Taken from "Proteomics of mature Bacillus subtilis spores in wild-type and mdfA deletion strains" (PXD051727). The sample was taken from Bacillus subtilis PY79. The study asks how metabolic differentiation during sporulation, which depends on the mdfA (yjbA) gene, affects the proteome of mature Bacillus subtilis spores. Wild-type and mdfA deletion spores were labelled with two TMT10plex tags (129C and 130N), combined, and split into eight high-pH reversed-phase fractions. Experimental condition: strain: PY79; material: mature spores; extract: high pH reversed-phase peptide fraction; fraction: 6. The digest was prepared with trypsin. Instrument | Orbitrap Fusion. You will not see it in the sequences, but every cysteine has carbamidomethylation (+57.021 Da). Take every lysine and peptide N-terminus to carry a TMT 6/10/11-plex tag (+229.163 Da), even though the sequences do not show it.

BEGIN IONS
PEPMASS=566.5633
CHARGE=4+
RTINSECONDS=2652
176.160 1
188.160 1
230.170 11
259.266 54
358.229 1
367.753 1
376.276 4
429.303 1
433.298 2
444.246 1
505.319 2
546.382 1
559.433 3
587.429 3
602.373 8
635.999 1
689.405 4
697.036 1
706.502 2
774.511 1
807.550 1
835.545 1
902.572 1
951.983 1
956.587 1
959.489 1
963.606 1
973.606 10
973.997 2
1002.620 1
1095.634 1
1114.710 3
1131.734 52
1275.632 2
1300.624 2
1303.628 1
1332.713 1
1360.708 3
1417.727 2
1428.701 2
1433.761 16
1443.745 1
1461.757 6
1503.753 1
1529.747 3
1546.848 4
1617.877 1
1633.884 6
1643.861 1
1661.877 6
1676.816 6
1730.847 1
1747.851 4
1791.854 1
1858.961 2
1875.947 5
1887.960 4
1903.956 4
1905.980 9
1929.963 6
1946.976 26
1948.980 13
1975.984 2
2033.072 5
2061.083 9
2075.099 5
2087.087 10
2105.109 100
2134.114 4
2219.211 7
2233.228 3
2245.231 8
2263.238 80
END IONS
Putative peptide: unassigned